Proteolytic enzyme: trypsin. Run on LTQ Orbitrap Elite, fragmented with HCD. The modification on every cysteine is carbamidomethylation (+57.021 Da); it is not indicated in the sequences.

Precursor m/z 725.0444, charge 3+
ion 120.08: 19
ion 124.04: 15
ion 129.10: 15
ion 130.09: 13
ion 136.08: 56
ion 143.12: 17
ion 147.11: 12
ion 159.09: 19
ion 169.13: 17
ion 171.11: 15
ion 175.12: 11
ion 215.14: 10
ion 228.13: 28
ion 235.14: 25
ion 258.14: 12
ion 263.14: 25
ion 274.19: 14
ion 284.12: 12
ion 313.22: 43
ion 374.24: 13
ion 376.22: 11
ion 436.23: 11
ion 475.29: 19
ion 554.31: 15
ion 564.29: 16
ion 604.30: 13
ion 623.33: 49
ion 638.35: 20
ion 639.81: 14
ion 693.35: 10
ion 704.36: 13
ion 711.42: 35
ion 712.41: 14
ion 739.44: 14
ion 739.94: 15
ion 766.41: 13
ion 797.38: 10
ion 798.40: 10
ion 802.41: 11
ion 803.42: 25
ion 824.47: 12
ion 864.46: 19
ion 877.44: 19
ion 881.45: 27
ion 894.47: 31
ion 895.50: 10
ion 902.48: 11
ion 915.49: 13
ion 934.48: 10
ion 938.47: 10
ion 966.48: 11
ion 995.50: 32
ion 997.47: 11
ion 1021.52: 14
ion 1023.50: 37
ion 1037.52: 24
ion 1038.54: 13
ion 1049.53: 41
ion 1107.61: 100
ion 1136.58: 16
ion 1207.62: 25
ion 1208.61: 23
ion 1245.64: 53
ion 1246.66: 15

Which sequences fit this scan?
YVLVAQEYALEQQYTVQK
Probability correct: 0.99
Alternative assignments: none

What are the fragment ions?
129.10,y1-H2O
130.09,y1-NH3
136.08,immonium Y
147.11,y1
235.14,a2
258.14,y2-NH3
263.14,b2
374.24,y3
376.22,b3
475.29,b4
604.30,y10(2+)
638.35,y5
766.41,y6
803.42,b7
877.44,y7-NH3
894.47,y7
966.48,b8
1023.50,y8
1037.52,b9
1136.58,y9
1207.62,y10